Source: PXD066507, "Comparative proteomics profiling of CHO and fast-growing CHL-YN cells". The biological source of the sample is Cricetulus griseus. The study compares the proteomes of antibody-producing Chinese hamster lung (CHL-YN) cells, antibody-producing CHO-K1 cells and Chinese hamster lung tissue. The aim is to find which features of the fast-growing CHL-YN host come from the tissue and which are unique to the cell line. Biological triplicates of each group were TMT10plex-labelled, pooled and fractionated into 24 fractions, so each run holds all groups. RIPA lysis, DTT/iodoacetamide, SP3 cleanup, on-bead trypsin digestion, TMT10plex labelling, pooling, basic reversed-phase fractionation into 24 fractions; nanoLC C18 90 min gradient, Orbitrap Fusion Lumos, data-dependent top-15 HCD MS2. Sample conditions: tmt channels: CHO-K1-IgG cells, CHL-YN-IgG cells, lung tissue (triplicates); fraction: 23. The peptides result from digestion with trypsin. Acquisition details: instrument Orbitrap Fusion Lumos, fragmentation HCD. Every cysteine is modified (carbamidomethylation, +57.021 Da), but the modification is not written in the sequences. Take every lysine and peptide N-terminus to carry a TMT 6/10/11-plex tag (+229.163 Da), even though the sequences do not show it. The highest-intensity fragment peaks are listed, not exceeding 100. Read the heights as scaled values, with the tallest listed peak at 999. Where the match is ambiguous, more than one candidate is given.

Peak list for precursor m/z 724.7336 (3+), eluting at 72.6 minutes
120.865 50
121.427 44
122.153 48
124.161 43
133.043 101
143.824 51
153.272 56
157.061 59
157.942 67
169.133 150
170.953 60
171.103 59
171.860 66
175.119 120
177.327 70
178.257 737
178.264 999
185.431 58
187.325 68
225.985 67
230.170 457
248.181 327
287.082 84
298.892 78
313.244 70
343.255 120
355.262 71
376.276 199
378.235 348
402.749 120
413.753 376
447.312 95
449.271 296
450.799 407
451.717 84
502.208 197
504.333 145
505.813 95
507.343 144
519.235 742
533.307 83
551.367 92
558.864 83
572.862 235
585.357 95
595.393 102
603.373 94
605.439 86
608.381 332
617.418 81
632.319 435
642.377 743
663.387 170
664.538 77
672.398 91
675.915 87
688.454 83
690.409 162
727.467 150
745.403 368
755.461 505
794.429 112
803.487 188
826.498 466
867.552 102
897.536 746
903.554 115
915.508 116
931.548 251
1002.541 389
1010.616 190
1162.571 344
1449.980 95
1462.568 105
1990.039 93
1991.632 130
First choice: LGNAGIAALCSGLLLPSCR - 99%
Modifications: only the fixed ones; Calculated mass: 2171.1758 Da; Mass error: +1.5 ppm; Matched intensity: 43%; Protein: Ribonuclease inhibitor (Rnh1, A0A061IDQ0); Position in protein: 272-290; Taxon: Cricetulus griseus; Neutral mass: 2171.179 Da
Marked peaks: 175.119 -> y(1) | 519.235 -> y(4) | 632.319 -> y(5) | 745.403 -> y(6) | 915.508 -> y(8) | 1002.541 -> y(9) | 1162.571 -> y(10) | 794.429 -> y(15)++ | 343.255 -> b(1) | 585.357 -> b(4) | 642.377 -> b(5) | 755.461 -> b(6) | 826.498 -> b(7) | 897.536 -> b(8) | 1010.616 -> b(9) | 502.208 -> y(4)-NH3 | 727.467 -> a(6) | 133.043 -> imm(C(cam)) | 230.170 -> whole tag